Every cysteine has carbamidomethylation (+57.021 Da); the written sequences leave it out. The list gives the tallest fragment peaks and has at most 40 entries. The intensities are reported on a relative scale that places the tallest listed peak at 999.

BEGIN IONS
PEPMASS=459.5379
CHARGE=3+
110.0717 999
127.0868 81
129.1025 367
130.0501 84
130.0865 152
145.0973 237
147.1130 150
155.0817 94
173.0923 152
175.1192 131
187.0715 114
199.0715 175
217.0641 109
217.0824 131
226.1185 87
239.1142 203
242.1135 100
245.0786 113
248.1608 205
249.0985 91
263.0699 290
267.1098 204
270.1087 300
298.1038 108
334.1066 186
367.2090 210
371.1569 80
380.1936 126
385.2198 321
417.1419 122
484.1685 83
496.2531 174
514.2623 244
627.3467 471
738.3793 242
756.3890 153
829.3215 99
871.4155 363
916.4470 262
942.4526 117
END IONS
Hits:
1) M[+15.9949]DATAN[+0.9840]ELEHTK, confident, 99%
Calculated monoisotopic mass: 1375.5926 Da
Precursor error: -0.5 ppm
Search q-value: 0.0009
What each peak is: 110.0717 [imm H]; 129.1025 [y1-H2O]; 130.0865 [y1-NH3]; 145.0973 [internal AT-CO]; 147.1130 [y1]; 155.0817 [internal AT-H2O]; 173.0923 [internal AT]; 187.0715 [internal DA]; 199.0715 [b2-CH4SO]; 217.0824 [internal N[+0.9840]E-CO]; 239.1142 [internal HT]; 245.0786 [internal N[+0.9840]E]; 248.1608 [y2]; 249.0985 [internal EH-H2O]; 263.0699 [b2]; 267.1098 [internal EH]; 270.1087 [b3-CH4SO]; 334.1066 [b3]; 367.2090 [y3-H2O]; 371.1569 [b4-CH4SO]; 380.1936 [internal LEH]; 385.2198 [y3]; 417.1419 [b4-H2O]; 496.2531 [y4-H2O]; 514.2623 [y4]; 627.3467 [y5]; 738.3793 [y6-H2O]; 756.3890 [y6]; 871.4155 [y7]; 942.4526 [y8]

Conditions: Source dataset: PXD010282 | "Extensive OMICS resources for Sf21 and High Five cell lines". Species in the dataset: Spodoptera frugiperda and Trichoplusia ni. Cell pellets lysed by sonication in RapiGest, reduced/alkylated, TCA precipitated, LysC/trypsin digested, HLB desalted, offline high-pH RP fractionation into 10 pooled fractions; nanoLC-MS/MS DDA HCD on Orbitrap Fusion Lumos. Conditions of this sample: strain: Sf21; material: cells; extract: tryptic peptides, high pH reversed-phase prefractionated; method: MaxQuant Andromeda peak list, HCD FTMS. Digestion enzyme: trypsin. Processing: isotope clusters collapsed and converted to charge 1; other peaks left as measured.